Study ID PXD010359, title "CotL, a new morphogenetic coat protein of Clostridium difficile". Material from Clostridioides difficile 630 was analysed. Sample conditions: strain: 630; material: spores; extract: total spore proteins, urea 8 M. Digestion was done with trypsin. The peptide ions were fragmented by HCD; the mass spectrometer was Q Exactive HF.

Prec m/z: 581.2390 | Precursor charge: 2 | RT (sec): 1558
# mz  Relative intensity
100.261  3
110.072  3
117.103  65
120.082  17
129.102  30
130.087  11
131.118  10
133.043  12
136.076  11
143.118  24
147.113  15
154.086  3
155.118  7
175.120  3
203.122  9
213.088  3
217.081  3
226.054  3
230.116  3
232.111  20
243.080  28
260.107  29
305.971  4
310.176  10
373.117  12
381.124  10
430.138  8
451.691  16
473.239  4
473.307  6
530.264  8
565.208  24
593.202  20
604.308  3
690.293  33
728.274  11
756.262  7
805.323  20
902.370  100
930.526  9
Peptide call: VC(+57.02)PDC(+57.02)GYYK (secure, 99%)
Formula: C50H72N12O16S2; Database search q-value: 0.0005; Source protein: Large ribosomal subunit protein bL32 (rpmF, Q18B38); Organism: Clostridioides difficile; Observed mass: 1160.463 Da; Residues the ladder does not order: V1-C2
Peak labels:
129.102  y1-H2O
130.087  y1-NH3
133.043  imm(C(cam))
136.076  imm(Y)
147.113  y1
213.088  int PD
232.111  a2
260.107  b2
310.176  y2
373.117  int C(+57.02)PD
381.124  int C(+57.02)GY
430.138  int PDC(+57.02)G
451.691  y7++
473.239  y3
530.264  y4
593.202  int PDC(+57.02)GY
690.293  y5
805.323  y6
902.370  y7